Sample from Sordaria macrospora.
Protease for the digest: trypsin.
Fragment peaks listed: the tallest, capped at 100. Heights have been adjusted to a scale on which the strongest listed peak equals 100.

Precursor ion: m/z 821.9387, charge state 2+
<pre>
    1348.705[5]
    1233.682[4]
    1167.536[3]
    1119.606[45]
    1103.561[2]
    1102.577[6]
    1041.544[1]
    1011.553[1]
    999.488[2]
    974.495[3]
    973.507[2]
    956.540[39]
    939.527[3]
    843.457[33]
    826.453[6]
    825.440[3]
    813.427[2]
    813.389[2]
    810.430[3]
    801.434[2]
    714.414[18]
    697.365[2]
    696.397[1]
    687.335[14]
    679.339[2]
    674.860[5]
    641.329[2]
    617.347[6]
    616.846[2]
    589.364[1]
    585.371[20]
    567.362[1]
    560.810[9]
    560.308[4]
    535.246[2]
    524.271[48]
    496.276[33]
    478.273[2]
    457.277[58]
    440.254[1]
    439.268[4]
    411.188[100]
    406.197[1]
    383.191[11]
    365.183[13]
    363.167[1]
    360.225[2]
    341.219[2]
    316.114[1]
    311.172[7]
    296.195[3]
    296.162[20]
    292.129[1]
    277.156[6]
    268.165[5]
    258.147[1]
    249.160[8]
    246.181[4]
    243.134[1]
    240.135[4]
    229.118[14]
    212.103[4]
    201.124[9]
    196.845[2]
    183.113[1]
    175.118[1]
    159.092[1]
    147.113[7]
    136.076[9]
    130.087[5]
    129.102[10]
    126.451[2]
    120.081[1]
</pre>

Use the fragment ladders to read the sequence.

Charge 2+ and m/z 821.9387 put the neutral mass of the precursor at 1641.863 Da.

y-ion series, C-terminus onward, starting at 19.018 (water plus a proton):
y1 147.113: +128.095 = K
y2 246.181: +99.068 = V
y3 360.225: +114.044 = N
y4 457.277: +97.052 = P
y5 585.371: +128.094 = K
y6 714.414: +129.043 = E
y7 843.457: +129.043 = E
y8 956.540: +113.083 = L/I
y9 1119.606: +163.066 = Y
Remainder from the last y ion to MH+: 523.26 = a gap, left open

b fragments, read from the N-terminus, starting with one proton (1.007):
b 296.162: +295.155 = a gap, left open
b 411.188: +115.026 = D
b 524.271: +113.083 = L/I
b 687.335: +163.064 = Y

Reading, N- to C-terminus: (295.155 Da)DLYLEEKPNVK (unresolved stretches are given as masses). L is written for L/I.

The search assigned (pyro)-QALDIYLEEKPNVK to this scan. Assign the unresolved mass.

(pyro)-QAL accounts for the 295.155 gap (calc. 295.153).
Whole peptide: calculated 1641.861 Da, measured 1641.863.

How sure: confident, 99%
Fragment ions: y1-H2O (129.102), y1-NH3 (130.087), immonium Y (136.076), y1 (147.113), int(LD-CO) (201.124), int(PN) (212.103), int(LD) (229.118), int(EK-H2O) (240.135), int(LE) (243.134), y2 (246.181), int(IY-CO) (249.160), int(EK) (258.147), a3 (268.165), int(IY) (277.156), b3 (296.162), int(PNV) (311.172), y3 (360.225), a4 (383.191), int(YLE) (406.197), b4 (411.188), y4-H2O (439.268), y4-NH3 (440.254), y4 (457.277), a5 (496.276), b5 (524.271), y9++ (560.308), y5 (585.371), y10++ (616.846), b6 (687.335), y6 (714.414), precursor-NH3++ (813.427), y7-H2O (825.440), y7 (843.457), y8 (956.540), y9-NH3 (1102.577), y9 (1119.606)